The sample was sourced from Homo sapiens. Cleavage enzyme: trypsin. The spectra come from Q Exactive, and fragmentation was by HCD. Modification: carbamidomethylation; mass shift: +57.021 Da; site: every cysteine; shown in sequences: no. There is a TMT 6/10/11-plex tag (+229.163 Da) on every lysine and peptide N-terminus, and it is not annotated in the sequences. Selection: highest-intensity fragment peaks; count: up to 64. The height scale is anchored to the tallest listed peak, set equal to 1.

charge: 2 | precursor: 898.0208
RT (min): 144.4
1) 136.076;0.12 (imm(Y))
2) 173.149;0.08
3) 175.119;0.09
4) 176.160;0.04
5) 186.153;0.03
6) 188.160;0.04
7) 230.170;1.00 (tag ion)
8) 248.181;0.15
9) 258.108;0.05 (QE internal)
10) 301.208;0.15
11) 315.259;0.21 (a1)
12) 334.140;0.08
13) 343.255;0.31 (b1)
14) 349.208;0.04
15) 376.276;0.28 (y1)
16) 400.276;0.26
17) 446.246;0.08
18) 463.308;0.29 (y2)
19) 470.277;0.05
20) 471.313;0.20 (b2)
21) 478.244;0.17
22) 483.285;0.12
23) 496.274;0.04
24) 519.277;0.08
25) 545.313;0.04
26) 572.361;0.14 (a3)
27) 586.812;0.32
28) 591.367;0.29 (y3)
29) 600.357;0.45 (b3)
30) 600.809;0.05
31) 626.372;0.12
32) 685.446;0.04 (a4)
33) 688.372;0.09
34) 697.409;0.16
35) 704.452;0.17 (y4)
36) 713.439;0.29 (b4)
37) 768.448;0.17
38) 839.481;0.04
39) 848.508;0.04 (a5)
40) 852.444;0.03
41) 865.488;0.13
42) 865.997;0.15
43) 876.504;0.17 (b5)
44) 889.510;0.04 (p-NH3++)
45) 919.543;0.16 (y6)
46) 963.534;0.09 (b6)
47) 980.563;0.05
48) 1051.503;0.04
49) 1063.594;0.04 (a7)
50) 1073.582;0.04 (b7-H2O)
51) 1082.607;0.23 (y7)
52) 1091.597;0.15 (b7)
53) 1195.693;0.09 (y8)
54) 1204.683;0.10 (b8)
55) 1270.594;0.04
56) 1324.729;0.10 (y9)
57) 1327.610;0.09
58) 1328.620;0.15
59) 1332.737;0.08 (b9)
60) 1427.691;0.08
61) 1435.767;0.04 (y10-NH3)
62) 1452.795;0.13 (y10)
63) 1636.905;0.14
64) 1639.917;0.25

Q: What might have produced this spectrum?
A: IQEIYSQIQSK [almost certain]

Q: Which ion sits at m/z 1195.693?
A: Peak at m/z 1195.693, assigned y8: the last 8 residues (IYSQIQSK), charge 1+.